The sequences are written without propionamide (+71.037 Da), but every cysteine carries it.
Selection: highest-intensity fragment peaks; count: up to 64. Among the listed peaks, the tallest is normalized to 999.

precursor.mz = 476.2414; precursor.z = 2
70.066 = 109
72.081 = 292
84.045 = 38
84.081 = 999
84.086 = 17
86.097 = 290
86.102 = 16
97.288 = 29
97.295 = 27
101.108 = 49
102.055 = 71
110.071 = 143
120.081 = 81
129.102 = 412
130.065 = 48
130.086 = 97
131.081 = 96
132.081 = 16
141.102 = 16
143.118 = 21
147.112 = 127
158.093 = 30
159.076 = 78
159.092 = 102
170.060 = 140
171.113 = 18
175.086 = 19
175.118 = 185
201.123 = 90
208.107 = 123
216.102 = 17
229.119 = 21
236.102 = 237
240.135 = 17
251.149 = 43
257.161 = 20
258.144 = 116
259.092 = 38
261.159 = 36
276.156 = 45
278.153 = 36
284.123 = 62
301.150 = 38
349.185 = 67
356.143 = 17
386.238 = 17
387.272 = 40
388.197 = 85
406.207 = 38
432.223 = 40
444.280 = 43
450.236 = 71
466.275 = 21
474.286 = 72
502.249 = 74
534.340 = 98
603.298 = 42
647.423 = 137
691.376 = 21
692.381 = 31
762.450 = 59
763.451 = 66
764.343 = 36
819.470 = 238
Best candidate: unknown
Measured neutral mass: 950.468 Da

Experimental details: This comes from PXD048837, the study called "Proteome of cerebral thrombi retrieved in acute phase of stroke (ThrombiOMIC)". Biological source: Homo sapiens. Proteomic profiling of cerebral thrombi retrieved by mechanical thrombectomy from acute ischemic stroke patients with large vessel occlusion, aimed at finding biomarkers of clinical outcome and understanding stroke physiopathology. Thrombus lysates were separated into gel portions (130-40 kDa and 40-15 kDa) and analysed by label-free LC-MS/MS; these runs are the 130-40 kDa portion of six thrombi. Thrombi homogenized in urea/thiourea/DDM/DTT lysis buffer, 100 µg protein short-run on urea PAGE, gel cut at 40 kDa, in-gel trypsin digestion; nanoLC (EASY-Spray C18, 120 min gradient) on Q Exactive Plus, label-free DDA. The sample: material: cerebral thrombus; clinical group: acute ischemic stroke with large vessel occlusion; treatment: mechanical thrombectomy; extract: gel portion 130-40 kDa, in-gel tryptic digest. Protein cleavage by trypsin. Tandem mass spectra were obtained by HCD.